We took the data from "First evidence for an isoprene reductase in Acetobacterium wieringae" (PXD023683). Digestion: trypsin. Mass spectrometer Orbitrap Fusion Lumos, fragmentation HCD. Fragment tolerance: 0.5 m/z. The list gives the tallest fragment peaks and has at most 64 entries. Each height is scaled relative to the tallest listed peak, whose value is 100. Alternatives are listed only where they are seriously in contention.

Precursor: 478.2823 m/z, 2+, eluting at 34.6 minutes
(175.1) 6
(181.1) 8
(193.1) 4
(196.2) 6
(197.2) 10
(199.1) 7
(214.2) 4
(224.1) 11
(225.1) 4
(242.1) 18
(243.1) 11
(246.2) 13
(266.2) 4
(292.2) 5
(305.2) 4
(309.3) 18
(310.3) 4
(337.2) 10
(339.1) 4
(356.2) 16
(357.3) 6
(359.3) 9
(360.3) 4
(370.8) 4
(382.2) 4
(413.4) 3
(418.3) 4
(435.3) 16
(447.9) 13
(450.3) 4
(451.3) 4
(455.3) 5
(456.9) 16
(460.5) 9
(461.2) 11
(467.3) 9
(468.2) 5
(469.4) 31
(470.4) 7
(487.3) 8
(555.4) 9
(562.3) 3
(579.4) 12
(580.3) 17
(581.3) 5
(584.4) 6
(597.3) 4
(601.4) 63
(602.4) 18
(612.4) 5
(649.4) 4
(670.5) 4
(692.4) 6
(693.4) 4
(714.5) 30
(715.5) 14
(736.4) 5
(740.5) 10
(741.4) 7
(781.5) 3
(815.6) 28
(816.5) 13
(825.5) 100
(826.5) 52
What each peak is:
mz,ion
214.2,a2
224.1,b2-H2O
242.1,b2
246.2,y2
337.2,b3-H2O
359.3,y3
469.4,precursor-H2O^2
487.3,y4
579.4,b5-H2O
580.3,b5-NH3
581.3,b5-NH3+i
584.4,y5-NH3
597.3,b5
601.4,y5
602.4,y5+i
692.4,b6-H2O
714.5,y6
715.5,y6+i
781.5,a7
815.6,y7
816.5,y7+i
Peptide: (+43.01)-PTINQLVK (65%)